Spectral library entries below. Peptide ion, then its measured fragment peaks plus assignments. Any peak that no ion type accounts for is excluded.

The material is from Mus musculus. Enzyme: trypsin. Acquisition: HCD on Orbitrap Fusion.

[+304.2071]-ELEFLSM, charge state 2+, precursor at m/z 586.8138
102.055, 27 (immonium E)
104.053, 61 (immonium M)
120.081, 445 (immonium F)
150.058, 287 (y1)
201.124, 47 (internal LS)
237.091, 282 (y2)
305.215, 38 (tag ion)
406.263, 49 (a1)
434.258, 198 (b1)
547.342, 174 (b2)
648.390, 85 (a3)
676.385, 1000 (b3)
795.459, 224 (a4)
823.454, 597 (b4)
936.538, 35 (b5)
Conf.: 98%

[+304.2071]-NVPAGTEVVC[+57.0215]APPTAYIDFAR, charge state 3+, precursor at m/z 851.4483
102.055, 121 (immonium E)
120.081, 774 (immonium F)
136.076, 201 (immonium Y)
175.119, 401 (y1)
393.225, 261 (y3)
419.259, 118 (b1)
490.332, 95 (a2)
518.327, 636 (b2)
527.275, 83 (y9^2)
546.292, 73 (internal PTAYI)
575.800, 366 (y10^2)
686.418, 201 (b4)
743.438, 179 (b5)
826.475, 127 (b6-H2O)
844.486, 157 (b6)
855.433, 98 (y7)
956.488, 98 (y8)
973.529, 444 (b7)
1053.537, 255 (y9)
1072.600, 168 (b8)
1133.565, 117 (y10-NH3)
1150.592, 1000 (y10)
1221.634, 194 (y11)
1381.656, 308 (y12)
1384.729, 271 (b11-H2O)
Conf.: 99%

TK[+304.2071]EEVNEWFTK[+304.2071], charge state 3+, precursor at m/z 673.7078
102.055, 153 (immonium E)
120.081, 200 (immonium F)
159.092, 408 (immonium W)
305.215, 547 (tag ion)
396.728, 75 (b4^2)
451.321, 1000 (y1)
534.359, 300 (b2)
552.370, 785 (y2)
567.802, 59 (b7^2)
663.402, 241 (b3)
681.430, 71 (y3-H2O)
699.437, 645 (y3)
792.444, 376 (b4)
885.518, 162 (y4)
891.515, 123 (b5)
1005.552, 63 (b6)
1134.594, 113 (b7)
Conf.: 99%

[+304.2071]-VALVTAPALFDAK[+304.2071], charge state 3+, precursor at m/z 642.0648
120.081, 226 (immonium F)
141.103, 152 (internal AP-CO)
169.098, 553 (internal AP)
173.129, 64 (internal VT-CO)
183.113, 126 (internal VT-H2O)
201.123, 72 (internal VT)
240.135, 188 (internal APA)
282.183, 226 (internal PAL)
305.217, 153 (tag ion)
376.291, 50 (a1)
404.285, 271 (b1)
451.322, 713 (y1)
475.323, 732 (b2)
522.359, 647 (y2)
544.279, 164 (internal PALFD)
588.407, 1000 (b3)
636.384, 58 (precursor-NH3^3)
637.386, 614 (y3)
659.481, 55 (a4)
687.476, 703 (b4)
770.513, 557 (b5-H2O)
784.455, 525 (y4)
788.522, 427 (b5)
841.550, 417 (b6-H2O)
859.560, 499 (b6)
897.541, 176 (y5)
968.577, 115 (y6)
1027.646, 70 (b8)
1065.630, 266 (y7)
Conf.: 99%

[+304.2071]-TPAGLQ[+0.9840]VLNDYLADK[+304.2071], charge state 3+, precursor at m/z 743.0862
136.076, 212 (immonium Y)
171.113, 45 (internal GL)
185.129, 34 (internal LA)
185.165, 46 (internal VL-CO)
201.124, 48 (internal Q[+0.9840]V-CO)
213.160, 51 (internal VL)
226.119, 33 (internal PAG)
228.134, 46 (internal LN)
229.118, 37 (internal Q[+0.9840]V)
230.078, 89 (internal ND)
243.134, 85 (internal LQ[+0.9840])
249.160, 29 (internal YL-CO)
251.104, 26 (internal DY-CO)
277.155, 25 (internal YL)
279.098, 24 (internal DY)
300.156, 57 (internal GLQ[+0.9840])
305.216, 106 (tag ion)
327.203, 30 (internal VLN)
343.162, 145 (internal LND)
378.268, 31 (a1)
393.141, 72 (internal NDY)
406.263, 453 (b1)
442.230, 54 (internal VLND)
451.322, 500 (y1)
468.246, 89 (internal PAGLQ[+0.9840])
475.321, 33 (a2)
546.356, 27 (a3)
566.349, 459 (y2)
574.354, 173 (b3)
619.374, 48 (y3-H2O)
620.358, 36 (y3-NH3)
631.376, 805 (b4)
637.386, 806 (y3)
733.451, 32 (y4-NH3)
750.471, 317 (y4)
873.503, 1000 (b6)
913.533, 106 (y5)
944.579, 46 (a7)
972.571, 431 (b7)
1028.559, 69 (y6)
1085.653, 113 (b8)
1142.605, 63 (y7)
1199.694, 24 (b9)
1314.722, 68 (b10)
Conf.: 99%

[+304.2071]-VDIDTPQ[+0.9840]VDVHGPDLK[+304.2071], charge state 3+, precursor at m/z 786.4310
110.072, 325 (immonium H)
270.109, 134 (internal GPD)
294.157, 83 (internal VHG)
305.216, 279 (tag ion)
326.172, 103 (internal PQ[+0.9840]V)
376.293, 103 (a1)
404.285, 268 (b1)
441.200, 223 (internal PQ[+0.9840]VD)
451.322, 1000 (y1)
485.788, 288 (y6^2)
519.311, 103 (b2)
564.408, 531 (y2)
747.425, 368 (b4)
762.899, 111 (b11^2)
776.488, 171 (y4)
833.508, 603 (y5)
848.471, 404 (b5)
970.561, 135 (y6)
1074.574, 207 (b7)
1288.665, 277 (b9)
1387.733, 243 (b10)
1412.773, 98 (y10)
1413.785, 144 (y10+i)
Conf.: 98%